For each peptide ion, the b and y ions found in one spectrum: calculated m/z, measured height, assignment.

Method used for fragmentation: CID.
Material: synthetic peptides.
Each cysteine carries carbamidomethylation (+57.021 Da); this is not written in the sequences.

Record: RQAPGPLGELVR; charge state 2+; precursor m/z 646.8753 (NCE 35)
(906.479 999) "b9" / (1118.632 679) "b11" / (387.271 634) "y3" / (937.547 622) "y9" / (1136.642 555) "y11" /
(1008.584 455) "y10" / (1019.563 351) "b10" / (356.204 226) "b3" / (510.278 213) "b5" / (510.285 213) "b10++" /
(720.415 203) "b7" / (783.472 98) "y7" / (453.257 87) "b4" / (453.743 87) "b9++" / (840.494 86) "y8" /
(777.437 84) "b8" / (559.819 83) "b11++" / (285.167 81) "b2" / (469.277 69) "y9++" / (573.336 63) "y5" /
(504.795 61) "y10++" / (607.331 50) "b6" / (389.222 49) "b8++" / (516.314 46) "y4" / (274.187 42) "y2" /
(568.825 29) "y11++" / (686.420 23) "y6" / (360.711 20) "b7++" / (392.240 20) "y7++" / (304.169 12) "b6++" /
(420.751 7) "y8++"

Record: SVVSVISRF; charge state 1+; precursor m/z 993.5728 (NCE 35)
(828.494 999) "b8" / (522.303 112) "y4" / (585.361 100) "b6" / (472.277 97) "b5" / (621.372 91) "y5" /
(409.219 87) "y3" / (708.404 74) "y6" / (373.208 63) "b4" / (807.472 60) "y7" / (672.393 55) "b7" /
(322.187 51) "y2" / (906.541 31) "y8" / (286.176 18) "b3"

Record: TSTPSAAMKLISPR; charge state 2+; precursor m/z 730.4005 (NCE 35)
(585.837 999) "y11++" / (713.467 361) "y6" / (1170.666 305) "y11" / (636.361 227) "y12++" / (915.544 190) "y8" /
(359.204 156) "y3" / (844.507 151) "y7" / (1101.597 123) "b11" / (472.288 117) "y4" / (988.513 92) "b10" /
(747.334 87) "b8" / (1073.614 78) "y10" / (986.582 75) "y9" / (616.294 75) "b7" / (272.172 73) "y2" /
(1188.629 54) "b12" / (643.345 54) "b13++" / (679.877 51) "y13++" / (493.794 46) "y9++" / (537.310 45) "y10++" /
(875.429 36) "b9" / (474.219 32) "b5" / (438.218 26) "b9++" / (545.257 25) "b6" / (551.302 24) "b11++" /
(1285.682 21) "b13" / (494.760 17) "b10++" / (458.276 15) "y8++" / (1271.714 10) "y12" / (387.187 6) "b4" /
(290.135 5) "b3" / (1358.746 1) "y13"

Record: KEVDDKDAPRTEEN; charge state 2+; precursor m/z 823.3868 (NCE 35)
(816.385 999) "y7" / (757.360 557) "b13++" / (1059.506 504) "y9" / (1174.533 475) "y10" / (759.339 472) "y13++" /
(587.267 417) "b5" / (745.348 366) "y6" / (931.412 363) "y8" / (472.240 332) "b4" / (692.839 267) "b12++" /
(715.362 258) "b6" / (694.818 239) "y12++" / (901.426 215) "b8" / (1289.560 117) "y11" / (830.389 108) "b7" /
(357.213 93) "b3" / (1388.629 69) "y12" / (258.145 43) "b2" / (645.284 42) "y11++" / (577.794 27) "b10++" /
(648.295 26) "y5" / (530.257 19) "y9++" / (1154.580 17) "b10" / (1517.671 17) "y13" / (492.194 13) "y4" /
(1384.670 8) "b12" / (262.103 8) "y2" / (1255.628 6) "b11" / (998.479 4) "b9" / (391.146 4) "y3"